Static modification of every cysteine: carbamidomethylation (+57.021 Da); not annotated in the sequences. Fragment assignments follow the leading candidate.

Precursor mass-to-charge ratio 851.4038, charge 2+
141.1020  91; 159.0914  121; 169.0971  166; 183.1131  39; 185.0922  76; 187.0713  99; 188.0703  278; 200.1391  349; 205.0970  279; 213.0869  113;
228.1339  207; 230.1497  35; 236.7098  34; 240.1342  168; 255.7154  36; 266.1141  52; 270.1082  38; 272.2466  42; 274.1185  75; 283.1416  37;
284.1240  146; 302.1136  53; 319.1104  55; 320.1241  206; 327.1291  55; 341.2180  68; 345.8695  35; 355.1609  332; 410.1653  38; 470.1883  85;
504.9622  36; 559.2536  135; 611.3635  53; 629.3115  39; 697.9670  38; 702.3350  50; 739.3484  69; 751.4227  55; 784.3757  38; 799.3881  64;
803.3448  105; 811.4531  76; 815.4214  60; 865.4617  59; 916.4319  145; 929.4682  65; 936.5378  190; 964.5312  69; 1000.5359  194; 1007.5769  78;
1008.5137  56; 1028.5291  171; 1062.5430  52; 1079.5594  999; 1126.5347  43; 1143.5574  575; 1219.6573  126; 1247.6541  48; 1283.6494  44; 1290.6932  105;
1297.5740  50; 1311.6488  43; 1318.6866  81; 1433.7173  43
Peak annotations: 205.0970 (y1 +W); 320.1241 (y2 +D); 559.2536 (y5 +PAA); 228.1339 (b2 +NL); 341.2180 (b3 +I); 611.3635 (b5 +NR); 815.4214 (b7 +GM(ox)); 929.4682 (b8 +N); 1028.5291 (b9 +V); 1143.5574 (b10 +D); 1311.6488 (b12 +PA); 302.1136 (y2-H2O); 751.4227 (b7-CH4SO); 865.4617 (b8-CH4SO); 964.5312 (b9-CH4SO); 1079.5594 (b10-CH4SO); 1126.5347 (b10-NH3); 1247.6541 (b12-CH4SO); 1318.6866 (b13-CH4SO); 1433.7173 (b14-CH4SO); 200.1391 (a2); 1000.5359 (a9); 1283.6494 (a12); 240.1342 (PAA internal); 284.1240 (DPA internal); 355.1609 (DPAA internal); 159.0914 (imm W)
Candidate: NLINRGM(ox)NVDPAADW
Conf.: secure
Next best: none
Chemical formula: C72H112N22O24S | Calculated monoisotopic mass: 1700.7941 Da | Mass error: -0.6 ppm | Intensity explained: 63% | From protein: 26S rRNA (cytosine-C(5))-methyltransferase nsun-1 (nsun-1, Q9TYV5) | Protein positions: 248-262 | Protein's organism: Caenorhabditis elegans | Measured neutral mass: 1700.793 Da | Termini: one end was not made by the enzyme | Order taken from the database: N1-L2, N4-R5, G6-M7, P11-A12

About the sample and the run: Taxon: Caenorhabditis elegans. Recorded for this sample: strain: syp-4::ha(ie29); gfp::cosa-1(meIs8); genotype: HA-tagged SYP-4, GFP-tagged COSA-1; material: meiotic nuclei from germline; time: young adult (48 hours after L1); medium: peptone-enriched nematode growth medium with E. coli OP50; treatment: bait: anti-HA antibody (SYP-4::HA); extract: anti-HA immunoprecipitation, in-gel digestion. The enzyme used for digestion was chymotrypsin.